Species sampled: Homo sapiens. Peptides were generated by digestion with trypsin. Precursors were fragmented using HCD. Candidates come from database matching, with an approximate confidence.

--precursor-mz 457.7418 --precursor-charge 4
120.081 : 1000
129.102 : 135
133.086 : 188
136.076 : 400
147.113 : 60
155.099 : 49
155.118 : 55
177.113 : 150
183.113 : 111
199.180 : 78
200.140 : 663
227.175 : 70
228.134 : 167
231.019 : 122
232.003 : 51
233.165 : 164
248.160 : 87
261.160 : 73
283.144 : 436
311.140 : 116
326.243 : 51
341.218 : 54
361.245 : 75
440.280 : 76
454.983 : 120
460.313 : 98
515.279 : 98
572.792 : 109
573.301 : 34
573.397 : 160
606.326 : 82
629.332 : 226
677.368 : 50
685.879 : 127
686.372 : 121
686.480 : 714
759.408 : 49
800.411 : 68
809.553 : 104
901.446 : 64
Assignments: 147.113 -> y1 +K; 248.160 -> y2 +T; 606.326 -> y5 +FPN; 800.411 -> y7 +GH; 901.446 -> y8 +T; 515.279 -> y9^2 +K; 572.792 -> y10^2 +D; 629.332 -> y11^2 +L; 685.879 -> y12^2 +L; 759.408 -> y13^2 +F; 311.140 -> b2 +FY; 129.102 -> y1-H2O; 677.368 -> y12-NH3^2; 283.144 -> a2; 199.180 -> internal LL-CO; 227.175 -> internal LL; 233.165 -> internal FL-CO; 261.160 -> internal FL; 120.081 -> immonium F; 136.076 -> immonium Y
Proposed peptide: FYFLLDKTGHFPNTK
How sure: 99%
Competing matches: none in contention
PTMs: none; Formula: C89H126N20O22; Theoretical neutral mass: 1826.9356 Da; Intensity explained: 52%; Cleavages seen: 10 of 14; Protein: Transmembrane protein 223 (TMEM223, A0PJW6); Location: 176-190; Measured neutral mass: 1826.938 Da; Order not shown by the fragments: F1-Y2, G9-H10, F11-N13